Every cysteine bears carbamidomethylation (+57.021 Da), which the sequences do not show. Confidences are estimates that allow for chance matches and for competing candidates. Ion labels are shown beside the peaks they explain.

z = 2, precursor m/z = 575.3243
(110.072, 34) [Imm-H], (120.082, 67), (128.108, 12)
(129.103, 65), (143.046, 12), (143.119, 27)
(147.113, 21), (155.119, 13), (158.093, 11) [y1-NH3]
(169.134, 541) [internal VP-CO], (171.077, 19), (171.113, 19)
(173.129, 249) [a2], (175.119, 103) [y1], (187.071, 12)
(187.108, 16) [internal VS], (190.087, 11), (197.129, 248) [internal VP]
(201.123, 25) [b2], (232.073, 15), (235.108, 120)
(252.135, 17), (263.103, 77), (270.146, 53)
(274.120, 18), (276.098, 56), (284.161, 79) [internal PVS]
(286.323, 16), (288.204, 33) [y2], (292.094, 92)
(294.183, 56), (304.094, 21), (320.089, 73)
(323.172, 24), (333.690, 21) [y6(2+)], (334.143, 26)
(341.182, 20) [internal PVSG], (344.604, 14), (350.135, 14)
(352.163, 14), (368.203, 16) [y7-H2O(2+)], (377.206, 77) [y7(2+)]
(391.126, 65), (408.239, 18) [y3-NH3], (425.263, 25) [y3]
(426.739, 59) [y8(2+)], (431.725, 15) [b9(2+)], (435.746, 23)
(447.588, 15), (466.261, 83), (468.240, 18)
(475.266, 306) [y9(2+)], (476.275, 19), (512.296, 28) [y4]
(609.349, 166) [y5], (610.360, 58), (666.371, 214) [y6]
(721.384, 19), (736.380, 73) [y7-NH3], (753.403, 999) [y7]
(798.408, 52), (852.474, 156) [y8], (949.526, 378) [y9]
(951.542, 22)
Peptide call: TVPVSGPSHLR
Confidence: very high
Mods: none
Bonds covered: 9 of 10
Source protein: Putative hydrolase DDAH2 (DDAH2, O95865)
Location: 163-173
Organism: Homo sapiens
Residues whose order the peaks leave open: T1-V2

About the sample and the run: The sample derives from Homo sapiens. Fragmentation was done with HCD.